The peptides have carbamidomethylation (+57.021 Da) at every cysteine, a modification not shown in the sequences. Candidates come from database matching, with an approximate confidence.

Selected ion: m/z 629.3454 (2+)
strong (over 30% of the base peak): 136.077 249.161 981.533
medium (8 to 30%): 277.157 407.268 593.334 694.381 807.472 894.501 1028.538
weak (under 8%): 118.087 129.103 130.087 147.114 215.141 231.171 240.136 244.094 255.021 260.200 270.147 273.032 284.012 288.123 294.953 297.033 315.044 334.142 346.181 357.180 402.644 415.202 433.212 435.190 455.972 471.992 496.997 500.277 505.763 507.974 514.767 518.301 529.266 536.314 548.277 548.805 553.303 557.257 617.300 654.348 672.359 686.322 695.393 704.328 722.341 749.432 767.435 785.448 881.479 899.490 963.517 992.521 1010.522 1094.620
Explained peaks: 147.114 = y1 +K | 260.200 = y2 +L | 407.268 = y3 +F | 536.314 = y4 +E | 593.334 = y5 +G | 694.381 = y6 +T | 807.472 = y7 +I | 894.501 = y8 +S | 981.533 = y9 +S | 1094.620 = y10 +I | 277.157 = b2 +YI | 129.103 = y1-H2O | 130.087 = y1-NH3 | 518.301 = y4-H2O | 963.517 = y9-H2O | 346.181 = b3-H2O | 433.212 = b4-H2O | 249.161 = a2 | 215.141 = int IT | 288.123 = int TGE | 334.142 = int GEF | 435.190 = int TGEF | 136.077 = imm. Y
Sequence: YISSITGEFLK, 0.99
Theoretical neutral mass: 1256.6653 Da | Error: +8.7 ppm | Explained intensity: 75% | Precursor neutral mass: 1256.676 Da | Order taken from the database: none

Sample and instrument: In terms of species, the sample is from Homo sapiens. The digestion used trypsin. Fragmentation = HCD.